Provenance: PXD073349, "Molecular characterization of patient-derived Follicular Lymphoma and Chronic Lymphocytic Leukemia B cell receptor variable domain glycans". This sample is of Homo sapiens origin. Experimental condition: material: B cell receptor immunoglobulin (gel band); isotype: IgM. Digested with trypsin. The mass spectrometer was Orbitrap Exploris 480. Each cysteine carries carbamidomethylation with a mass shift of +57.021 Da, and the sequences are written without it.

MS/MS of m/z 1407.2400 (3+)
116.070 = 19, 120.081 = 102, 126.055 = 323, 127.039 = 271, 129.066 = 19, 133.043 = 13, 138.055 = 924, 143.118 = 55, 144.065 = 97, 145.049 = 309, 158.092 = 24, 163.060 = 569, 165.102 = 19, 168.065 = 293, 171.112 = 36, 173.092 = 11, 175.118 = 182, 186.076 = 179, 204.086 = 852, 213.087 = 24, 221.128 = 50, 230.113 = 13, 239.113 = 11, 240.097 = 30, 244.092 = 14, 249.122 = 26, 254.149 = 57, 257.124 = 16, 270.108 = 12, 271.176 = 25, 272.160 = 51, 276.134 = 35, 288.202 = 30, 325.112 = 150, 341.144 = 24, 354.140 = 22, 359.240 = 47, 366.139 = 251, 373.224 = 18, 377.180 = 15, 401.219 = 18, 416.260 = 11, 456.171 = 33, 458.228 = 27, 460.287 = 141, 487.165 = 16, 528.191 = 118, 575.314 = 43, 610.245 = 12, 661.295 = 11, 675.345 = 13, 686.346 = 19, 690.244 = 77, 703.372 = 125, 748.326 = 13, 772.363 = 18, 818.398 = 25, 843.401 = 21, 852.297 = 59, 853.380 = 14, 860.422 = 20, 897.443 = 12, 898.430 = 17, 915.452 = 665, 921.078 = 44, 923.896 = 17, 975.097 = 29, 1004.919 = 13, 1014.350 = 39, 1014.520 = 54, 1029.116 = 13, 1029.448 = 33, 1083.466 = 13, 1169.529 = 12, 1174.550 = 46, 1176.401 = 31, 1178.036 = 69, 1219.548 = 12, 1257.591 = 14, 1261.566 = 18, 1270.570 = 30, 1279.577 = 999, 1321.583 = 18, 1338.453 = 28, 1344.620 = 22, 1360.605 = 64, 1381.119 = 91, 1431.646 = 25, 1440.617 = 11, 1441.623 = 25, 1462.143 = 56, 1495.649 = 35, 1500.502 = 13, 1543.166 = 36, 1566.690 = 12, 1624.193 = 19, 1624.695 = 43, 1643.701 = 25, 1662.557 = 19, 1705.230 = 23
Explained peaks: 175.118 = y1, 288.202 = y2, 359.240 = y3, 460.287 = y4, 575.314 = y5, 703.372 = y6, 818.398 = y7, 915.452 = y8, 458.228 = y8(2+), 1014.520 = y9, 1174.550 = y10, 1321.583 = y11, 661.295 = y11(2+), 1495.649 = y13, 748.326 = y13(2+), 1566.690 = y14, 171.112 = b2, 272.160 = b3, 675.345 = b6, 860.422 = b8, 1440.617 = b13, 158.092 = y1-17, 271.176 = y2-17, 686.346 = y6-17, 897.443 = y8-18, 898.430 = y8-17, 1257.591 = y11-64, 1344.620 = y12-64, 1431.646 = y13-64, 254.149 = b3-18, 401.219 = b4-18, 772.363 = b7-17, 843.401 = b8-17, 143.118 = a2, 138.055 = HexNAc fragment oxonium, 144.065 = HexNAc fragment oxonium, 168.065 = HexNAc-2H2O oxonium, 186.076 = HexNAc-H2O oxonium, 204.086 = HexNAc oxonium, 366.139 = HexHexNAc oxonium, 528.191 = Hex2HexNAc oxonium, 853.380 = Y1(3+), 921.078 = Y2(3+), 975.097 = Y3(3+), 1029.116 = Y4(3+), 1178.036 = Y0(2+), 1279.577 = Y1(2+), 1381.119 = Y2(2+), 1462.143 = Y3(2+), 1543.166 = Y4(2+), 1624.193 = Y5(2+), 173.092 = int. TA, 213.087 = int. PD, 221.128 = int. TF-28, 244.092 = int. DQ, 249.122 = int. TF, 257.124 = int. QQ, 276.134 = int. FQ, 341.144 = int. PDQ, 377.180 = int. TFQ, 456.171 = int. PDQD, 120.081 = imm(F), 133.043 = imm(C(cam)), 1029.448 = Y4(3+) 13C, 1624.695 = Y5(2+) 13C
Peptide call: GLTFQQN[Glycan:HexNAc2Hex9]ASSM[Oxidation]CVPDQDTAIR
Posterior probability: 90%
Other contenders: n/a
Chemical formula: C166H271N31O91S2
Calculated mass: 4218.6973 Da
Backbone bonds with an ion: 16 of 20
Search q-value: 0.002